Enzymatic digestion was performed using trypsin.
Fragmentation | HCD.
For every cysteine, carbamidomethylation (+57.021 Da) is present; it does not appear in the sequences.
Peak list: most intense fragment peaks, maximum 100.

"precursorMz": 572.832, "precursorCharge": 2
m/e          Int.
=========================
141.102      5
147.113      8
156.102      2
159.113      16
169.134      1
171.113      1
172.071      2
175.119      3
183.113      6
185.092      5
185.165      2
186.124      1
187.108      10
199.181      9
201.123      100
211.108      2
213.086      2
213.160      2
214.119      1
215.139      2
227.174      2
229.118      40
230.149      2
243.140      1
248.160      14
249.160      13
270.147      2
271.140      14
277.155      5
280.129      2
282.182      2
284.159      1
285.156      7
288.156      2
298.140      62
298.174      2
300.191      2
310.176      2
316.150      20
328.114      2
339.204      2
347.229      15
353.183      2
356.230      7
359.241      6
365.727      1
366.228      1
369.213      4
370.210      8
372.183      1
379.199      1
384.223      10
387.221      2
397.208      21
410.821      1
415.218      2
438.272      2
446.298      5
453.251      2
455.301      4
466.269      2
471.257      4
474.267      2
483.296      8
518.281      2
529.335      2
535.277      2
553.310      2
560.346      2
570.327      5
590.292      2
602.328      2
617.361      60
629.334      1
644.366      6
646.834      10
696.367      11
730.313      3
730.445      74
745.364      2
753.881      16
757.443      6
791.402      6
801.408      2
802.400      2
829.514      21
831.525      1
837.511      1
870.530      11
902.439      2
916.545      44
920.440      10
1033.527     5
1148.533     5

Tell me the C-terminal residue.
Lysine, written K.

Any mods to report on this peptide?
None to report.

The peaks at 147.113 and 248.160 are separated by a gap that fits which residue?
The residue matching the gap of 101.047 is threonine (T), residue mass 101.048.

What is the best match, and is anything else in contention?
DLSVIGNVVTK (confidence 99%)

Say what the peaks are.
y1: 147.113
int. SV-CO: 159.113
int. IG: 171.113
int. GN: 172.071
int. VI-CO: 185.165
int. NV-CO: 186.124
int. SV: 187.108
a2: 201.123
b2-H2O: 211.108
int. VI: 213.160
int. NV: 214.119
b2: 229.118
y2-H2O: 230.149
y2: 248.160
int. GNV: 271.140
int. LSV-H2O: 282.182
int. IGN: 285.156
a3: 288.156
b3-H2O: 298.140
int. LSV: 300.191
b3: 316.150
y3: 347.229
y7++: 365.727
int. GNVV: 370.210
int. VIGN: 384.223
a4: 387.221
b4-H2O: 397.208
b4: 415.218
y4: 446.298
y6: 617.361
y7: 730.445
y8: 829.514
y9: 916.545